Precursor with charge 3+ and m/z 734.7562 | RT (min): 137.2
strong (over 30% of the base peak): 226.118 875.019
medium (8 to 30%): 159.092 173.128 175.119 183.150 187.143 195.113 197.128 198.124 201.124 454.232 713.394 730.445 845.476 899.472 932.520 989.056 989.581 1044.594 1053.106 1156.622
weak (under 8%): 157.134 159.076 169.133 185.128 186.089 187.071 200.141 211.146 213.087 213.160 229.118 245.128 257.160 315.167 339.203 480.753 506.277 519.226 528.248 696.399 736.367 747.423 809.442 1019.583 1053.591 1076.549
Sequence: PQIDPILLRPVDDLELTVR (99%)
Modifications: none; Matched intensity: 59%; Bonds covered: 9 of 18; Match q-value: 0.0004; From protein: DNA-directed RNA polymerase subunit alpha (rpoA, Q1LI63); Location: 245-263; Taxon: Cupriavidus metallidurans; Measured neutral mass: 2201.247 Da; Peptide ends: one end was not made by the enzyme; Order taken from the database: P5-R9, P10-V11, L14-V18
Peak labels: internal PV-CO = 169.133 | internal TV-CO = 173.128 | y1 = 175.119 | internal PI-CO = 183.150 | internal PV = 197.128 | a2 = 198.124 | internal TV = 201.124 | internal PI = 211.146 | internal DP = 213.087 | b2 = 226.118 | internal ID = 229.118 | y2-NH3 = 257.160 | b3 = 339.203 | b4 = 454.232 | y8^2+ = 480.753 | y6 = 730.445 | y7 = 845.476 | y15^2+ = 875.019 | y18-NH3^2+ = 1044.594 | y18^2+ = 1053.106 | y10 = 1156.622

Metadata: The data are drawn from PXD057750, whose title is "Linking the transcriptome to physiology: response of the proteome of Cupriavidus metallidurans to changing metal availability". Source organism: Cupriavidus metallidurans CH34. The sample: medium: Tris-buffered mineral salt medium with sodium gluconate. Proteins were cut into peptides with trypsin. Fragment spectra were generated by HCD and measured on Orbitrap Exploris 480.